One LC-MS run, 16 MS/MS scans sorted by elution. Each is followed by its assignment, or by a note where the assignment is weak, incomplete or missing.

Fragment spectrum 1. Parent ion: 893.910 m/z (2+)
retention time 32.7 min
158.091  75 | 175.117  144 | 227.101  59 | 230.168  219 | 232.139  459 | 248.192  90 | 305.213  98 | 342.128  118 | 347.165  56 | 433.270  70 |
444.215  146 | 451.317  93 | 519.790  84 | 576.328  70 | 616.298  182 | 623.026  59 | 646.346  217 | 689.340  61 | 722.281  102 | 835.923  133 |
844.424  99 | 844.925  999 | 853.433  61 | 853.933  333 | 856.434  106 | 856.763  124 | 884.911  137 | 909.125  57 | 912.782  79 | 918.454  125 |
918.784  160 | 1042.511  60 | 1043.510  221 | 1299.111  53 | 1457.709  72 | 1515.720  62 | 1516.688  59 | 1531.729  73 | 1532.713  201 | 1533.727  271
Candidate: (+304.21)-GPDGS(+79.97)NRGFAPDGR
Chance of being right: 0.75
Peak annotations:
y1-NH3+	158.091
y1+	175.117
y2+	232.139
whole tag	305.213
y3+	347.165
y4+	444.215
precursor-H3PO4++	844.925
precursor-H2O++	884.911
b12-H3PO4+	1457.709

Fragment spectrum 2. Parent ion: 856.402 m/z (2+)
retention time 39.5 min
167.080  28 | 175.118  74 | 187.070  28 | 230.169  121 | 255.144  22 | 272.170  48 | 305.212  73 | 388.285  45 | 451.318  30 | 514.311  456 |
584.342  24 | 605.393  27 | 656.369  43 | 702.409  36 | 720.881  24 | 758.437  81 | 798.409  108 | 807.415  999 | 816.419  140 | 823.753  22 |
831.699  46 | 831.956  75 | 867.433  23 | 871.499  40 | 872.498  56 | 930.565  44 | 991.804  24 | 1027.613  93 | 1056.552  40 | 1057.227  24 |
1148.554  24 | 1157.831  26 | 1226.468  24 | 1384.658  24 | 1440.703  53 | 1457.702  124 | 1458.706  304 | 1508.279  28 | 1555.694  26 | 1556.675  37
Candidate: (+42.01)-MEGSAS(+79.97)PPEK(+304.21)PR
Chance of being right: 0.85
PTMs: acetylation on the N-terminus, phosphorylation on S6 and a TMTpro tag on K10 | Species: Homo sapiens
Peak annotations:
y1+	175.118
EG internal	187.070
y2-NH3+	255.144
y2+	272.170
whole tag	305.212
y6++	514.311
y8-H3PO4++	584.342
y10-H3PO4++	656.369
y11-H3PO4++	720.881
precursor-H3PO4++	807.415
y5+	930.565
y6+	1027.613

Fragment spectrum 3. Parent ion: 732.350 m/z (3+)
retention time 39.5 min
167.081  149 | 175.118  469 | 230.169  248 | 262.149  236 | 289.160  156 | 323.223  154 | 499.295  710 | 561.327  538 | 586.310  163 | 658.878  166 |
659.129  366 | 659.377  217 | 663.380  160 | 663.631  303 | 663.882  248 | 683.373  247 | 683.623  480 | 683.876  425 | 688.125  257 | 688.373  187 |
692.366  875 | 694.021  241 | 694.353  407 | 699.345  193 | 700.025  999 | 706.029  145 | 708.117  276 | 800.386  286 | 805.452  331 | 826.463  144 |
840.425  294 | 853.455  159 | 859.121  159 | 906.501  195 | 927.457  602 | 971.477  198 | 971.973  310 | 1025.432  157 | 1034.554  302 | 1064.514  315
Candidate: no peptide assigned

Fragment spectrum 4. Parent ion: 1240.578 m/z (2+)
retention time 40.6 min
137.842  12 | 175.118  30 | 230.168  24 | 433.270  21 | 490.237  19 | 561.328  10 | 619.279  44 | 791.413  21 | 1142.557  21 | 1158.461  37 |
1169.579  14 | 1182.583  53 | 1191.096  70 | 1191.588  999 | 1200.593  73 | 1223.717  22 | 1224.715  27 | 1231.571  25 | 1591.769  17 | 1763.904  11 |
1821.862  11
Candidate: (+304.21)-QQTEK(+304.21)PES(+79.97)EDEWER isolated at M+1
Chance of being right: 0.90
PTMs: a TMTpro tag on the N-terminus, a TMTpro tag on K5 and phosphorylation on S8
Peak annotations:
y1+	175.118
b1+	433.270
y3+	490.237
b2+	561.328
y4+	619.279
b4+	791.413
y9-H3PO4+	1158.461
precursor-H3PO4++	1191.096
precursor-H3PO4++ iso1	1191.588
b5+	1223.717
b5+ iso1	1224.715
precursor-NH3++	1231.571

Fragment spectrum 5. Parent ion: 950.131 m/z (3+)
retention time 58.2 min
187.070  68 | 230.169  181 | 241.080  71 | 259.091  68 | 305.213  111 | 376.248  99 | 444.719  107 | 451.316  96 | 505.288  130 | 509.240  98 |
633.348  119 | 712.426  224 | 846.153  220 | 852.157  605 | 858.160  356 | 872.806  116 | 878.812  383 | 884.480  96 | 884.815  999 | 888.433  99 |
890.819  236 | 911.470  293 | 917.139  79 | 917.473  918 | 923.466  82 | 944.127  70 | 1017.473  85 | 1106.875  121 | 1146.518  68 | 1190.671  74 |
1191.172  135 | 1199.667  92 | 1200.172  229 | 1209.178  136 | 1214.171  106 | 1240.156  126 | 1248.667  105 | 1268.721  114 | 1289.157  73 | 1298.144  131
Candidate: none found

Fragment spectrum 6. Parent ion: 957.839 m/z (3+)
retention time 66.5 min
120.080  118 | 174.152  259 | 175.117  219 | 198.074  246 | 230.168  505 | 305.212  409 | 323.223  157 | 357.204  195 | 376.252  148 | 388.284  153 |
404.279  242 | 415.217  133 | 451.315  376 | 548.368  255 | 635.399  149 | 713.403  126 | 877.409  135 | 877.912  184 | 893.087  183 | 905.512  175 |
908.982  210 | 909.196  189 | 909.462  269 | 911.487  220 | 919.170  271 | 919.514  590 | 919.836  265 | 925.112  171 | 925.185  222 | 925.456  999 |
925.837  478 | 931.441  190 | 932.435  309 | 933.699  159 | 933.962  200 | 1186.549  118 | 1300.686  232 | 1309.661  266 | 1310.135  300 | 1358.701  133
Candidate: (+304.21)-ASLSLETSESS(+79.97)QEAK(+304.21)SPK(+304.21)
Chance of being right: 0.20
Close rivals: (+304.21)-ASLSLETS(+79.97)ESSQEAK(+304.21)SPK(+304.21) (prob. 0.20); (+304.21)-ASLSLETSES(+79.97)SQEAK(+304.21)SPK(+304.21) (prob. 0.15); (+304.21)-ASLSLET(+79.97)SESSQEAK(+304.21)SPK(+304.21) (prob. 0.10)
Positional isomers that this scan does not fully resolve.
Peak annotations for the first candidate:
whole tag	305.212
b1+	376.252
y1+	451.315
y2+	548.368
y3+	635.399
b6+	905.512
precursor-H3PO4+++	925.185
b10+	1309.661

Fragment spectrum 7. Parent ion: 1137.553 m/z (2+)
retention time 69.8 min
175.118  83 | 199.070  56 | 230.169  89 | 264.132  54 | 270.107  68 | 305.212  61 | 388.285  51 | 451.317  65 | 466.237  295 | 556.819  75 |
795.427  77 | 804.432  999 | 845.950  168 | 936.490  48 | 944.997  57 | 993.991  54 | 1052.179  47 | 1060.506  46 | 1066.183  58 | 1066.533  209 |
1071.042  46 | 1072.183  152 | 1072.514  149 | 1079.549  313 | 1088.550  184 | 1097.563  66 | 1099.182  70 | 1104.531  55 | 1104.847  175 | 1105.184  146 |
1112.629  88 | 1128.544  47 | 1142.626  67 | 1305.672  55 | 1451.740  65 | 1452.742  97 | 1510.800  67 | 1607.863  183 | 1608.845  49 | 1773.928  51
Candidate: (+42.01)-SSAPTT(+79.97)PPSVDK(+304.21)VDGFSR
Chance of being right: 0.90
PTMs: acetylation on the N-terminus, phosphorylation on T6 and a TMTpro tag on K12
Peak annotations:
y1+	175.118
b2-H2O+	199.070
b3-H2O+	270.107
whole tag	305.212
y4+	466.237
y12-H2O++	795.427
y12++	804.432
y13-H3PO4++	845.950
y15-H3PO4++	944.997
y15++	993.991
precursor-H3PO4++	1088.550
y7+	1112.629
precursor-H2O++	1128.544
y11+	1510.800
y12+	1607.863

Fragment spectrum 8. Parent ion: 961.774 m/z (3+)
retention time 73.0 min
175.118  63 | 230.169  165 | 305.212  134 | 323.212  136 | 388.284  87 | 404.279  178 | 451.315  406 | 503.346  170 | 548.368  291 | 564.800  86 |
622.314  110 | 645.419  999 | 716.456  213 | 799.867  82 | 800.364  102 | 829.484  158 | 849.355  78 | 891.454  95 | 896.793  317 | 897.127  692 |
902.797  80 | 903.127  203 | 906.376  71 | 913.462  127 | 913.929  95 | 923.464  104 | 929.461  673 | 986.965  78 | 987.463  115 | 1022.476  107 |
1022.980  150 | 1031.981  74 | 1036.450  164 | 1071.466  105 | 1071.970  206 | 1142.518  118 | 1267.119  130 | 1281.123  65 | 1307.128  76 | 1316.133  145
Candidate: no reliable match

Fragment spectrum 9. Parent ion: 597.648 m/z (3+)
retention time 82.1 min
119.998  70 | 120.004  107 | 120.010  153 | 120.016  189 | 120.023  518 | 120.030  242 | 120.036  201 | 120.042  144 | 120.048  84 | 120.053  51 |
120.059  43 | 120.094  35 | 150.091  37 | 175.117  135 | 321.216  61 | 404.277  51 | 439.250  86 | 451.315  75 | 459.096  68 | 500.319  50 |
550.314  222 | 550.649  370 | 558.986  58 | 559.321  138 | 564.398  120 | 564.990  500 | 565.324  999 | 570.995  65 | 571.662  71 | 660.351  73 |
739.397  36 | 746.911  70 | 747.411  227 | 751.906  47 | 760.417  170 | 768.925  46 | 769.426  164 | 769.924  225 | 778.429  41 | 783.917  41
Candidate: (+304.21)-VTS(+79.97)LETVAQFRR
Chance of being right: 0.25
Close rivals: (+304.21)-VT(+79.97)SLETVAQFRR (prob. 0.20)
Positional isomers that this scan does not fully resolve.
Peak annotations for the first candidate:
y1+	175.117
b1+	404.277
y7++	439.250
precursor-H3PO4+++	564.990
precursor-H3PO4+++ iso1	565.324
y5-NH3+	660.351

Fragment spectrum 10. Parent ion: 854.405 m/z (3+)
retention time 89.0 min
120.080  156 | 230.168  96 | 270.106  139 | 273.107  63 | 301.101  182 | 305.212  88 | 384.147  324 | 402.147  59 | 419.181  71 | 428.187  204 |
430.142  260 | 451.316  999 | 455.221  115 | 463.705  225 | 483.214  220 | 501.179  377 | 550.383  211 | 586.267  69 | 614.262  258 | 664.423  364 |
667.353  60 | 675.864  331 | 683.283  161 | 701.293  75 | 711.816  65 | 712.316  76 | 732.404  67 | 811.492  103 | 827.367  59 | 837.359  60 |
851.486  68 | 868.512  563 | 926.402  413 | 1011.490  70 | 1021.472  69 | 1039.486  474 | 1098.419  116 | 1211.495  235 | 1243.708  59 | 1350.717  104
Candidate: none found

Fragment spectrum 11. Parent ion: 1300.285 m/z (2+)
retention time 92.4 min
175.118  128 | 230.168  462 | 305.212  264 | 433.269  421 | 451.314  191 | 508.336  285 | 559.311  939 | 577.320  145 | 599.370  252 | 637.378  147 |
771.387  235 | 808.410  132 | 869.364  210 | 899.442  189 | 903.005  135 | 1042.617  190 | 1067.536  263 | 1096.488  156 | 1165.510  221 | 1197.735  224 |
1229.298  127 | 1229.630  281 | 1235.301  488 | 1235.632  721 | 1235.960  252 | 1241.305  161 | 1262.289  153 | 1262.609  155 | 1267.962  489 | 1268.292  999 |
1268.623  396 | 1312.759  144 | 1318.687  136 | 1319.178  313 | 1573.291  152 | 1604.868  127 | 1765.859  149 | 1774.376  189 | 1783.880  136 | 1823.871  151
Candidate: no reliable match

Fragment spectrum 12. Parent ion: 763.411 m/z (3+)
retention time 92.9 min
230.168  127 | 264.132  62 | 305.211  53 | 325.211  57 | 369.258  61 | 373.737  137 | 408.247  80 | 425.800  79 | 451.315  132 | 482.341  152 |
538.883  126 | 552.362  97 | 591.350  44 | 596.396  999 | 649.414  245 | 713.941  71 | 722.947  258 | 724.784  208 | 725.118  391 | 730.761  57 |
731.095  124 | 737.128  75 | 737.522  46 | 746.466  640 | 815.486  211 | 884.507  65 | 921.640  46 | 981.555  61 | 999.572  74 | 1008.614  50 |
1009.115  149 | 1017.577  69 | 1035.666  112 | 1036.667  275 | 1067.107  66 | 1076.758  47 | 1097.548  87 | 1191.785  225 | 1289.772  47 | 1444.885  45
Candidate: (+304.21)-K(+304.21)ASEAS(+79.97)LS(+79.97)PPTK(+304.21)
Chance of being right: 0.50
Close rivals: (+304.21)-K(+304.21)AS(+79.97)EASLS(+79.97)PPTK(+304.21) (prob. 0.20)
Positional isomers that this scan does not fully resolve.
Peak annotations for the first candidate:
whole tag	305.211
y3++	325.211
b1++	369.258
y4++	373.737
y5-H3PO4++	408.247
y1+	451.315
y2+	552.362
y3+	649.414
y4+	746.466
y5-H3PO4+	815.486

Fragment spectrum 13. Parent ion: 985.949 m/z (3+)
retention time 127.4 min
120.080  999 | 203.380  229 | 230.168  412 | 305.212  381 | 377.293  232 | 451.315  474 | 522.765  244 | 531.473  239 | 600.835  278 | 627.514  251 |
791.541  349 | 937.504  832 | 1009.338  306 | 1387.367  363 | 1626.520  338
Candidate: unknown

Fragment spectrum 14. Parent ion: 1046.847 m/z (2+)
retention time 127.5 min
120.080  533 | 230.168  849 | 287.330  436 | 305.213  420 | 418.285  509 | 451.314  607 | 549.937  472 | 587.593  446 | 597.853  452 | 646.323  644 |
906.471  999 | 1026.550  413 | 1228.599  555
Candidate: unidentified

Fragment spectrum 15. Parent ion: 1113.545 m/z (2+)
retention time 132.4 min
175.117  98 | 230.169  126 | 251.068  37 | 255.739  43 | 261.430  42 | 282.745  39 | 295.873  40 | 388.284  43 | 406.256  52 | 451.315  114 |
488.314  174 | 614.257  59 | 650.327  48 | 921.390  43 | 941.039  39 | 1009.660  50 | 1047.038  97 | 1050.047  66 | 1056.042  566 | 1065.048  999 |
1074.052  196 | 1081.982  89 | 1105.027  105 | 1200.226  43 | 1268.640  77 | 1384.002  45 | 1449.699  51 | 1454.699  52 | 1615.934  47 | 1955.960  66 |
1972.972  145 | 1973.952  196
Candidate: no peptide assigned

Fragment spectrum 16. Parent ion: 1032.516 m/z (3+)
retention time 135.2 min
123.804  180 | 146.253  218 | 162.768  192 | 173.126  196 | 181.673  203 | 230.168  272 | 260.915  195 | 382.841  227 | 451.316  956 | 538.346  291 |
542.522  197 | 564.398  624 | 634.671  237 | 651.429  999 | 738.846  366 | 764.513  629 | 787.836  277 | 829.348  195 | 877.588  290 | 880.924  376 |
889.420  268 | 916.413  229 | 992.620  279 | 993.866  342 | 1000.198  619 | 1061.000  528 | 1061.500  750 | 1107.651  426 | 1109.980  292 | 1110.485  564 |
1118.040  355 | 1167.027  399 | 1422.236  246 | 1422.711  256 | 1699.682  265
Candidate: (+304.21)-RSASSNS(+79.97)AEAGGDTVTLDDILSLK(+304.21)
Chance of being right: 0.30
Close rivals: (+304.21)-RSASS(+79.97)NSAEAGGDTVTLDDILSLK(+304.21) (prob. 0.20); (+304.21)-RSAS(+79.97)SNSAEAGGDTVTLDDILSLK(+304.21) (prob. 0.20); (+304.21)-RS(+79.97)ASSNSAEAGGDTVTLDDILSLK(+304.21) (prob. 0.15)
Positional isomers that this scan does not fully resolve.
Peak annotations for the first candidate:
y1+	451.316
y2+	564.398
y3+	651.429
b13-H3PO4++	738.846
y4+	764.513
b13++	787.836
b14-H2O++	829.348
y5+	877.588
b16-H3PO4++	889.420
y6+	992.620
b19-H3PO4++	1061.000
b19-H3PO4++ iso1	1061.500
y7+	1107.651
b19++	1109.980
b19++ iso1	1110.485

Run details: Organisms in this study: Homo sapiens and Bos taurus. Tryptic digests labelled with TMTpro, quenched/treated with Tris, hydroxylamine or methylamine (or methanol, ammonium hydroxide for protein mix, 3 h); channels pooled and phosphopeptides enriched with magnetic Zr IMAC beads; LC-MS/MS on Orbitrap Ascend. The sample: strain: Expi293; material: cell line tryptic peptides; treatment: pooled quench conditions; extract: phosphopeptide enriched (Zr IMAC); pooled channels: Tris, hydroxylamine, methylamine quench. Digested with trypsin. For these measurements the instrument was Orbitrap Ascend and fragmentation was done by HCD.